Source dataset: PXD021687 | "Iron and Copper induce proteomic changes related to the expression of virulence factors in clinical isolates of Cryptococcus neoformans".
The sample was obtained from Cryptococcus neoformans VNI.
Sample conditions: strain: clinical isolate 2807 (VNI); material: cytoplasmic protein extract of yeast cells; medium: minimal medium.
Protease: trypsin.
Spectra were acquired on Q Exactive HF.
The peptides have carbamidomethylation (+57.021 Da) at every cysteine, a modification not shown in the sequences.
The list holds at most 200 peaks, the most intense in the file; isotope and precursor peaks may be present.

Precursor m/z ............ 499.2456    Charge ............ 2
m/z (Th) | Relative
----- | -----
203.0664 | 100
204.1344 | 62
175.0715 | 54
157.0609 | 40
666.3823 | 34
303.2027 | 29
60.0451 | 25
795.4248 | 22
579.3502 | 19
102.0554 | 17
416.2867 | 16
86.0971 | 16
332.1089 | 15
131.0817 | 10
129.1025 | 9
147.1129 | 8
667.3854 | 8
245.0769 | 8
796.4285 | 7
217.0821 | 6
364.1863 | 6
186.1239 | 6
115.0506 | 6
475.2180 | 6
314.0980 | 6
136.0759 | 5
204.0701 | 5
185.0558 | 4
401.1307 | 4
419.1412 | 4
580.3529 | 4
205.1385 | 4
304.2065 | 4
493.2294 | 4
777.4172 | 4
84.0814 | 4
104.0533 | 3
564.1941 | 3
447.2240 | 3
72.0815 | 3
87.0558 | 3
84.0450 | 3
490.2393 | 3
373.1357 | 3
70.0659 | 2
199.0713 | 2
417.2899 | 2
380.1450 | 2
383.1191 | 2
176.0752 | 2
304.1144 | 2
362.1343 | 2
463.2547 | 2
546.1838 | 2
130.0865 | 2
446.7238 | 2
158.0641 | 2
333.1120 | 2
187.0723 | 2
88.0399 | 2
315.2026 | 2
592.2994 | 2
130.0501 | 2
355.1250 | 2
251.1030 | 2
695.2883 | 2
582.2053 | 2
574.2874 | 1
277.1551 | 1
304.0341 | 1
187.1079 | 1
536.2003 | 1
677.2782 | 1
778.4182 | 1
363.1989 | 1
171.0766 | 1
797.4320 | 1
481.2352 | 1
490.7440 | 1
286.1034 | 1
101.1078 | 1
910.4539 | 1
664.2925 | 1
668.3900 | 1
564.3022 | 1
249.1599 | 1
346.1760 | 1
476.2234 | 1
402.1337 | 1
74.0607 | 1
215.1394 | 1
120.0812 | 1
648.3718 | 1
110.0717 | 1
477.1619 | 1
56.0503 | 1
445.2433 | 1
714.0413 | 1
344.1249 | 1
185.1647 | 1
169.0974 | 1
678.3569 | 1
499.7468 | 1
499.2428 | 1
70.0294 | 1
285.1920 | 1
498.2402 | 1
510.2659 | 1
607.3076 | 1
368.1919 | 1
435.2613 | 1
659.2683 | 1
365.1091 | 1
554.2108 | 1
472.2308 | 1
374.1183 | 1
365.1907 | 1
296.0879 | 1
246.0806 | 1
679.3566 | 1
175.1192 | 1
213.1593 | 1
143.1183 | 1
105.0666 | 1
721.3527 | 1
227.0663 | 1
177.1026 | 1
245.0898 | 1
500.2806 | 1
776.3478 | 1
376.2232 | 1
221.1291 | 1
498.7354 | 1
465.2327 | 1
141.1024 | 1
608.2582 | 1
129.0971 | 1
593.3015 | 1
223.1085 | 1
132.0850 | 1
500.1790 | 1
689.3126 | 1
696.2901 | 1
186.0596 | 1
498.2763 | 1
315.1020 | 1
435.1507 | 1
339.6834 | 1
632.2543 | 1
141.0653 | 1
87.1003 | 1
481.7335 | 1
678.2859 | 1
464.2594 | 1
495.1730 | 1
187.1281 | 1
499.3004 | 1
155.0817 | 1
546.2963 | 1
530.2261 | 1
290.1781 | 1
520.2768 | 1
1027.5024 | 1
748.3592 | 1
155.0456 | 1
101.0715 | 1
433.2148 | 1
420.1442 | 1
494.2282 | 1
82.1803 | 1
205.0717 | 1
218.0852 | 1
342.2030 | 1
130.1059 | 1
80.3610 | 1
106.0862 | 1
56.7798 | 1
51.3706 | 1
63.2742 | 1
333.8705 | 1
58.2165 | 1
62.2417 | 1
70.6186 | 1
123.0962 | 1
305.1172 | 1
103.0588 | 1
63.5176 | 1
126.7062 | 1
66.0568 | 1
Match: SDESYLVGK
Probability: 0.99
PTMs: none
Molecular formula: C43H68N10O17
Share of listed intensity explained: 80%
From protein: Pyruvate carboxylase (CNAG_05907, J9VP17)
Order taken from the database: none
What each peak is: a1 = 60.0451 | imm. V = 72.0815 | imm. E-18 = 84.0450 | imm. K-17 = 84.0814 | imm. L/I = 86.0971 | imm. L/I isotope = 87.1003 | imm. D = 88.0399 | imm. K = 101.1078 | imm. E = 102.0554 | imm. E isotope = 103.0588 | y1-18 = 129.1025 | y1-17 = 130.0865 | y1-18 isotope = 130.1059 | imm. Y = 136.0759 | y1 = 147.1129 | a2 = 175.0715 | a2 isotope = 176.0752 | b2-18 = 185.0558 | internal-LV-28 = 185.1647 | b2-18 isotope = 186.0596 | y2-18 = 186.1239 | y2-17 = 187.1079 | y2-18 isotope = 187.1281 | internal-ES-18 = 199.0713 | b2 = 203.0664 | b2 isotope = 204.0701 | y2 = 204.1344 | b2 2nd isotope = 205.0717 | y2 isotope = 205.1385 | internal-LV = 213.1593 | internal-ES = 217.0821 | internal-ES isotope = 218.0852 | internal-SY-28 = 223.1085 | internal-DE-18 = 227.0663 | internal-DE = 245.0769 | internal-DE isotope = 246.0806 | internal-YL-28 = 249.1599 | internal-SY = 251.1030 | internal-YL = 277.1551 | y3-18 = 285.1920 | y5(2+) = 290.1781 | y3 = 303.2027 | a3 = 304.1144 | y3 isotope = 304.2065 | a3 isotope = 305.1172 | b3-18 = 314.0980 | b3-18 isotope = 315.1020 | b3 = 332.1089 | b3 isotope = 333.1120 | internal-SYL-18 = 346.1760 | internal-ESY-18 = 362.1343 | internal-SYL = 364.1863 | internal-SYL isotope = 365.1907 | internal-YLV = 376.2232 | internal-ESY = 380.1450 | b4-18 = 401.1307 | b4-18 isotope = 402.1337 | y4 = 416.2867 | y4 isotope = 417.2899 | b4 = 419.1412 | b4 isotope = 420.1442 | y8-18(2+) = 446.7238 | internal-SYLV = 463.2547 | internal-SYLV isotope = 464.2594 | p-18(2+) = 490.2393 | p-18(2+) isotope = 490.7440 | internal-ESYL = 493.2294 | internal-ESYL isotope = 494.2282 | internal-DESY = 495.1730 | p(2+) = 499.2428 | p(2+) isotope = 499.7468 | a5 = 554.2108 | b5-18 = 564.1941 | y5 = 579.3502 | y5 isotope = 580.3529 | b5 = 582.2053 | y6-18 = 648.3718 | y6 = 666.3823 | y6 isotope = 667.3854 | y6 2nd isotope = 668.3900 | b6-18 = 677.2782 | b6-18 isotope = 678.2859 | b6 = 695.2883 | b6 isotope = 696.2901 | b7-18 = 776.3478 | y7-18 = 777.4172 | y7-18 isotope = 778.4182 | y7 = 795.4248 | y7 isotope = 796.4285 | y7 2nd isotope = 797.4320 | y8 = 910.4539